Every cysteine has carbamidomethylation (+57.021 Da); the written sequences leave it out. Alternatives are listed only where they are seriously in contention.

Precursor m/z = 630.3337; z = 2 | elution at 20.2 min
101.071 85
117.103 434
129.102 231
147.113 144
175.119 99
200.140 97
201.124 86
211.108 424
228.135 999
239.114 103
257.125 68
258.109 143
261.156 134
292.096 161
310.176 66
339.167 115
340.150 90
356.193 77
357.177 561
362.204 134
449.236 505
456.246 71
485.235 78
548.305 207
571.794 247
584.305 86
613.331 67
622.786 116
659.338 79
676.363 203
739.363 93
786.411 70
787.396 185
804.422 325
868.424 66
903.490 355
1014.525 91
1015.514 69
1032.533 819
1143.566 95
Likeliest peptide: VQEVQQVSTNK (confidence 0.99)
Chemical formula: C52H90N16O20
Precursor error: +0.9 ppm
Source protein: Fatty acid synthase (Fasn, P19096)
Protein's organism: Mus musculus
Peak assignments: {"101.071": "Imm-Q", "129.102": "y1-H2O", "147.113": "y1", "200.140": "a2", "211.108": "b2-NH3", "228.135": "b2", "257.125": "int QQ", "258.109": "int QE", "261.156": "y2", "339.167": "b3-H2O", "340.150": "b3-NH3", "356.193": "int VQQ", "357.177": "b3", "362.204": "y3", "449.236": "y4", "456.246": "b4", "485.235": "int QEVQ", "548.305": "y5", "571.794": "y10-H2O^2", "584.305": "b5", "659.338": "y6-NH3", "676.363": "y6", "786.411": "y7-H2O", "787.396": "y7-NH3", "804.422": "y7", "903.490": "y8", "1014.525": "y9-H2O", "1015.514": "y9-NH3", "1032.533": "y9", "1143.566": "y10-NH3"}

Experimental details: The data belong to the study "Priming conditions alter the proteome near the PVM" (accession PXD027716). Derived from Mus musculus. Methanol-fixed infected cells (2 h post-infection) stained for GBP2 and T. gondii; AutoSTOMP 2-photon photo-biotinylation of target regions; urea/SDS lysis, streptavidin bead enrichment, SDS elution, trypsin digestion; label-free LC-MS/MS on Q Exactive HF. Conditions of this sample: strain: T. gondii ME49 expressing GFP and luciferase; material: bone marrow-derived dendritic cells; treatment: Toxoplasma gondii infection; time: 2 h post-infection. For digestion, trypsin was used. Tandem mass spectra were obtained on Q Exactive HF by means of HCD fragmentation.